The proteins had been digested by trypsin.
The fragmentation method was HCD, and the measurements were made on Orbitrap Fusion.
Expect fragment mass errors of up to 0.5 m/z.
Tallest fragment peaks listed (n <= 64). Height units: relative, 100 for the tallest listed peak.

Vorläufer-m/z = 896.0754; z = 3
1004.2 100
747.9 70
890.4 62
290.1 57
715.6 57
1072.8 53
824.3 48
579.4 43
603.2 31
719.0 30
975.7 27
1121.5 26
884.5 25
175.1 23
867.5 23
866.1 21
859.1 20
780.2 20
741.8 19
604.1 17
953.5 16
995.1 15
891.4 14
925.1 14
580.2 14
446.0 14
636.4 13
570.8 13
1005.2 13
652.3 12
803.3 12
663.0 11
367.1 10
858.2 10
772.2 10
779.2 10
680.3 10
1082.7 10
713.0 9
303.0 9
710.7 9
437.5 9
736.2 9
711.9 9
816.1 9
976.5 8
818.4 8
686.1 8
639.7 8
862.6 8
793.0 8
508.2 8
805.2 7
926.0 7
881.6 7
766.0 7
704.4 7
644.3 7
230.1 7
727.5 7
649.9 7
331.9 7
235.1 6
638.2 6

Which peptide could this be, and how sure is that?
TDDNPHGTDQSVFDQIGQGLRDDR
Match confidence: 99%
Alternative assignments: nothing close

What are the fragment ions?
* 175.1 = y1
* 290.1 = y2
* 446.0 = b4
* 579.4 = y10^2+
* 652.3 = a6
* 680.3 = b6
* 710.7 = y12^2+
* 715.6 = y19^3+
* 747.9 = y20^3+
* 803.3 = y14^2+
* 824.3 = y22^3+
* 862.6 = y23^3+
* 867.5 = y15^2+
* 890.4 = precursor-18^3+
* 925.1 = y16^2+
* 953.5 = b9
* 975.7 = y17^2+
* 995.1 = y18-18^2+
* 1004.2 = y18^2+
* 1072.8 = y19^2+
* 1121.5 = y20^2+

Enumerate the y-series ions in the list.
y1, y2, y10, y12, y14, y15, y16, y17, y18, y19, y20, y22 and y23.

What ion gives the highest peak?
It is y18^2+ at m/z 1004.2: the last 18 residues (GTDQSVFDQIGQGLRDDR), charge 2+.